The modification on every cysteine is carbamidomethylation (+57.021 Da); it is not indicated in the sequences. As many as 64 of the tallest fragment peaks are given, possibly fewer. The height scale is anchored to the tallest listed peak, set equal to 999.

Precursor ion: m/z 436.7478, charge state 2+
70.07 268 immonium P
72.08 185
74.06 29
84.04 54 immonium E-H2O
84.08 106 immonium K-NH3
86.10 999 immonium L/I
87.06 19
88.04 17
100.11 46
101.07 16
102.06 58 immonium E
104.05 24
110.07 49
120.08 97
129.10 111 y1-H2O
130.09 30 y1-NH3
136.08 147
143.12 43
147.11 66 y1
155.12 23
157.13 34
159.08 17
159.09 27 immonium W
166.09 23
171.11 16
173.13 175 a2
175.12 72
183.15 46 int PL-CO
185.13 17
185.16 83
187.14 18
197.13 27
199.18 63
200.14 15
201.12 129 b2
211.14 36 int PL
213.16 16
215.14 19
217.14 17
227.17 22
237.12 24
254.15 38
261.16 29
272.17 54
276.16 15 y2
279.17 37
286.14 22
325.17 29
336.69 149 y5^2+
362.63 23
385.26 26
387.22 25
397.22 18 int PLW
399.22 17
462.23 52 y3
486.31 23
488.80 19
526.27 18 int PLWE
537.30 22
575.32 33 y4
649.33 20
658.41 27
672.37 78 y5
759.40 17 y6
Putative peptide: LSPLWEK - 0.99
Mods: none; Chemical formula: C42H65N9O11; Error: +0.8 ppm; Explained intensity: 61%; Backbone bonds with an ion: 6 of 6; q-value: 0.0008; Protein match: Uncharacterized protein (GL50803_0014712, A0A644F2N0); Residues: 50-56; Organism: Giardia intestinalis; Precursor neutral mass: 871.481 Da

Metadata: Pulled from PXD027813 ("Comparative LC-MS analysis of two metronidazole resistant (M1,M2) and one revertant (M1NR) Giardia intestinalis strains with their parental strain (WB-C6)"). Sample origin: Giardia lamblia ATCC 50803. Cleavage enzyme: trypsin. Instrument: Q Exactive Plus; fragmentation: HCD.